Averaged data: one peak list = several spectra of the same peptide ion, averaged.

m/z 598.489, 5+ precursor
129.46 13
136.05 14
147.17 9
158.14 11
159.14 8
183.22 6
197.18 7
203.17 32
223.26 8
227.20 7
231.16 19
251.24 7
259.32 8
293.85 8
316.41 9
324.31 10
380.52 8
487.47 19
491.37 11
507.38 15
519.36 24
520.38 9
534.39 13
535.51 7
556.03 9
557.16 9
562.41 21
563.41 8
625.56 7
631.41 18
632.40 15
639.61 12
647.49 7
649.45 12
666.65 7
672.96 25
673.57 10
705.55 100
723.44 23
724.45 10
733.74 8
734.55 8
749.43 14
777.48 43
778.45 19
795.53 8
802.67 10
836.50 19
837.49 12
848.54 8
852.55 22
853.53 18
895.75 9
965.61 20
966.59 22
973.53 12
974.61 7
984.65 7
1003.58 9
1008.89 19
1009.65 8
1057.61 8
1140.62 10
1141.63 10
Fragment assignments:
y1 +K	147.17
y5	507.38
y7 +TD	723.44
y8 +I	836.50
y9 +H	973.53
y10²⁺ +H	556.03
y14²⁺	802.67
y15²⁺ +W	895.75
b4	491.37
b5 +A	562.41
b6 +S	649.45
b7 +Q	777.48
b2-NH3	197.18
b6-H2O	631.41
a5	534.39
a8	848.54
b9²⁺ or y9²⁺	487.47
y17³⁺ or b17³⁺	672.96
b17²⁺ or y17²⁺	1008.89
imm Y	136.05
b5 iso1	563.41
y7 iso1	724.45
b7 iso1	778.45
y8 iso1	837.49
y9 iso1	974.61
Proposed peptide: GRYNASQVPPEWHGWLHHITDSTGDK (99%)
PTMs: none; Calculated mass: 2987.4063 Da; Explained intensity: 41%; Bonds covered: 12 of 25; Order not fixed by the main ion series: G1-N4, V8-E11, H13-L16, T20-D21, S22-D25

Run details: In terms of species, the sample is from Zea mays. Peptide fragmentation: HCD. Fragments were measured at unit resolution, so match them within 0.5 m/z.